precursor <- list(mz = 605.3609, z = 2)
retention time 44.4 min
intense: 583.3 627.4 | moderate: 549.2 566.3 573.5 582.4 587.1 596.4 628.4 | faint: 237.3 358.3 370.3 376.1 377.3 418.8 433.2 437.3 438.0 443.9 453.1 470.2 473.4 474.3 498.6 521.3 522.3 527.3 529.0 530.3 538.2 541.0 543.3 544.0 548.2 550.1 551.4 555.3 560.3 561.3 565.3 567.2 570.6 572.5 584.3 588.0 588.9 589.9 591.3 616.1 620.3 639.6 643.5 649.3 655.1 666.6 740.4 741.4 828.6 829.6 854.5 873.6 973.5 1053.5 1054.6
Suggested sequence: VNAANLPGPK(tmt)
Estimated probability: 99%
Other candidates: none found
Molecular formula: C51[13C]4H93N14[15N]O15 | Calculated mass: 1208.7080 Da | Explained intensity: 58% | Cleavages seen: 5 of 9 | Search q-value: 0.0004 | Observed mass: 1208.707 Da
Fragment assignments:
  473.4 y2
  530.3 y3
  627.4 y4
  740.4 y5
  854.5 y6
  470.2 b5
  583.3 b6
  358.3 y1-H2O
  453.1 b5-NH3
  565.3 b6-H2O
  566.3 b6-NH3
  555.3 a6
  596.4 precursor-H2O++
  474.3 y2 isotope
  567.2 b6-NH3 isotope
  584.3 b6 isotope
  628.4 y4 isotope
  741.4 y5 isotope

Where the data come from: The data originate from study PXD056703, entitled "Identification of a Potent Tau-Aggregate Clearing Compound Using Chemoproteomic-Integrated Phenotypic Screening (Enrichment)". In terms of species, the sample is from Homo sapiens. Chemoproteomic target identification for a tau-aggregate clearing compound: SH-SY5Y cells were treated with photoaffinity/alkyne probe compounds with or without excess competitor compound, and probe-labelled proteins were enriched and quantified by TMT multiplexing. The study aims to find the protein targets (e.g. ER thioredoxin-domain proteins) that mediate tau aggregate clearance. The digestion used trypsin. How were the spectra acquired? On Orbitrap Fusion Lumos, using CID. Fragment masses are of low resolution, good to about 0.5 m/z.